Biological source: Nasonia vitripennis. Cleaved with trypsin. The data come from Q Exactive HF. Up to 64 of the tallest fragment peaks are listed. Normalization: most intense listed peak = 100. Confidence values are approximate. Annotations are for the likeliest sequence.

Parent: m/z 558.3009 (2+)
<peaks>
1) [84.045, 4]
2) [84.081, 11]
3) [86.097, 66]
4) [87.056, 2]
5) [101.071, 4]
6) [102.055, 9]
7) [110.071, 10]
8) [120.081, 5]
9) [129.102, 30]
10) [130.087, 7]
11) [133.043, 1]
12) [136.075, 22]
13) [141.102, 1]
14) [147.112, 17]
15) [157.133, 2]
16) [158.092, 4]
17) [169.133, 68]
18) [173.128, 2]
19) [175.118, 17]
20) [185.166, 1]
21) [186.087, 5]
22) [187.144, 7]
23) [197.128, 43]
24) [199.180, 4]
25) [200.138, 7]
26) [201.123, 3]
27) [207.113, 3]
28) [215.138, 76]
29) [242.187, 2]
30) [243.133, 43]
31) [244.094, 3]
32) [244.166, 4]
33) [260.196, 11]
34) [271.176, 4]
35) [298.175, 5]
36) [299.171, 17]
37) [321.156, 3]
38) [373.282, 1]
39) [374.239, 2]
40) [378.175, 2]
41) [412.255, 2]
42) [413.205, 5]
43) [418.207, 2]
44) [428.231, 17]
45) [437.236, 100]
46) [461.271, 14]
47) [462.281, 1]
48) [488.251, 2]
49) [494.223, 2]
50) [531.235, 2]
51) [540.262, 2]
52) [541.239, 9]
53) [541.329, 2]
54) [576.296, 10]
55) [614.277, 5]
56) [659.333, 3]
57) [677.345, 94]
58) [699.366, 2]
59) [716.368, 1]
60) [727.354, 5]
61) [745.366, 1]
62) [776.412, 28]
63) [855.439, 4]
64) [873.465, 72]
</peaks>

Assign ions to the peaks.
y1 = 147.112, y2 = 260.196, y3 = 374.239, y4 = 461.271, y5 = 576.296, y6 = 677.345, y7 = 776.412, y8 = 873.465, y8²⁺ = 437.236, b2 = 243.133, y1-H2O = 129.102, y1-NH3 = 130.087, y2-H2O = 242.187, y6-H2O = 659.333, y8-H2O²⁺ = 428.231, a2 = 215.138, PV-CO internal = 169.133, VT-CO internal = 173.128, PV internal = 197.128, VT internal = 201.123, PVT internal = 298.175, PVTD internal = 413.205, PVTDSN internal = 614.277, E-H2O immonium = 84.045, K-NH3 immonium = 84.081, L/I immonium = 86.097, N immonium = 87.056, E immonium = 102.055

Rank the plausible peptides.
LEPVTDSNLK
Assignment confidence: 0.99